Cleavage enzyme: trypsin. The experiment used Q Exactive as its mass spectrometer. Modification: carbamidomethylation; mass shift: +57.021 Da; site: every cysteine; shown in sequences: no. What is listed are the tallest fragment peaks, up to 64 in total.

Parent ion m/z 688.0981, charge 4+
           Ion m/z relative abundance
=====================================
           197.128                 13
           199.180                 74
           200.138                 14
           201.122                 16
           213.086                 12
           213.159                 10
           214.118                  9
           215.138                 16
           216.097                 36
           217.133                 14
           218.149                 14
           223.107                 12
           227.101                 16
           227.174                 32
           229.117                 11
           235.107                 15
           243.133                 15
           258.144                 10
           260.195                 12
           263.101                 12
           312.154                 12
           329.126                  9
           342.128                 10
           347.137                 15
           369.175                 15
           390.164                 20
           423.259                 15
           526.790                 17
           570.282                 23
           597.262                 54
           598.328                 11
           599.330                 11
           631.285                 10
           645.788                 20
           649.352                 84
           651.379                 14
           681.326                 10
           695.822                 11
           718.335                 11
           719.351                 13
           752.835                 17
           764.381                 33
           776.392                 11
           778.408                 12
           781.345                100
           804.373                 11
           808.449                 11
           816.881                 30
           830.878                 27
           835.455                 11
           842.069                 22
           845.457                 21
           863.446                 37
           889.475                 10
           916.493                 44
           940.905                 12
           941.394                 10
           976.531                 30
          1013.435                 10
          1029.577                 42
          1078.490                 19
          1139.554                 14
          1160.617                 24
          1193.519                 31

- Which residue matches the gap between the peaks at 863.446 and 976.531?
  The gap equals 113.085 and corresponds to leucine or isoleucine (L/I), which has a residue mass of 113.084.

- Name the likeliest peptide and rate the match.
  * DFVDHLDHVDPVDGVILVDPEYLK, 0.99

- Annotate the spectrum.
  b14^2+ 781.35; y5 649.35; internal IL-CO 199.18; b10^2+ 597.26; y7 863.45; y6 764.38; internal IL 227.17; b10 1193.52; y8 976.53; b15^2+ 830.88; b11^2+ 645.79; internal PEY 390.16; b9 1078.49; b13^2+ 752.84; internal LD-CO 201.12; internal PE 227.10; y3 423.26; a2 235.11; internal PVDG 369.18; internal PV 197.13; y2 260.20; internal DP 213.09; b2 263.10; internal VDP 312.15; internal LD 229.12; internal VI 213.16; internal DPE 342.13

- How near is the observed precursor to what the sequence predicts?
  With a calculated m/z of 688.0984, the error comes to -0.5 ppm.

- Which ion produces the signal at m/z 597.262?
  Peak m/z 597.262 -> b10^2+: the first 10 residues (DFVDHLDHVD), charge 2+.